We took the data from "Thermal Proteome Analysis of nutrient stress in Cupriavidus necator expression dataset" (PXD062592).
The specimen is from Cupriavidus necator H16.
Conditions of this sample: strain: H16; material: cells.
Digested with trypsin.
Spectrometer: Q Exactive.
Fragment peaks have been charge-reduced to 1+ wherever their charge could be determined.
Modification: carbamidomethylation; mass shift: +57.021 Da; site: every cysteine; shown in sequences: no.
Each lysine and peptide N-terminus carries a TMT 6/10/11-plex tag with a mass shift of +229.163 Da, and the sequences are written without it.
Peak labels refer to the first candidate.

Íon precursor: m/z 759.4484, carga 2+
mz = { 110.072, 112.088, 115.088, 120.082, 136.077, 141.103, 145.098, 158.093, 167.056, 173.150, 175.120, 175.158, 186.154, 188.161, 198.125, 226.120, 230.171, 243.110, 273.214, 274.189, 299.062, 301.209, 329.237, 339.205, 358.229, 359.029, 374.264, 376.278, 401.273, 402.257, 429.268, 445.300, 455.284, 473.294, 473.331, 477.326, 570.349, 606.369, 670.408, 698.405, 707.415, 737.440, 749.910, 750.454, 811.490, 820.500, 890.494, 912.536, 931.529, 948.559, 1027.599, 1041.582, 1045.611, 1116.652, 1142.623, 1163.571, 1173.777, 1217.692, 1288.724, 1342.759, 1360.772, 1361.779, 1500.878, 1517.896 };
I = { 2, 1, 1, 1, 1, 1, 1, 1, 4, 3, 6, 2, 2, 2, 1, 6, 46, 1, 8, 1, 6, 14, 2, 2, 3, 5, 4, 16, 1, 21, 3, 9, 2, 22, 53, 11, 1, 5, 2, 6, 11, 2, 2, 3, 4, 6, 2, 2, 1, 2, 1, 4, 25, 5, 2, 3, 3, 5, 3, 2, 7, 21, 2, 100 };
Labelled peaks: y1 (376.278); y2 (477.326); y3 (606.369); y4 (707.415); y5 (820.500); y6 (948.559); y7 (1045.611); y8 (1116.652); y9 (1217.692); b1 (301.209); b2 (402.257); b3 (473.294); b4 (570.349); b5 (698.405); b6 (811.490); b7 (912.536); b8 (1041.582); b9 (1142.623); y6-NH3 (931.529); y7-H2O (1027.599); b3-H2O (455.284); a1 (273.214); a2 (374.264); a3 (445.300); a5 (670.408); p-H2O^2+ (750.454); p (1517.896); int PQL (339.205); tag ion (230.171)
Plausible peptides:
  ATAPQLTETK (prob. 0.99)
Bond coverage: 9 of 9 | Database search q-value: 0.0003 | Protein's organism: Cupriavidus necator | Observed mass: 1516.882 Da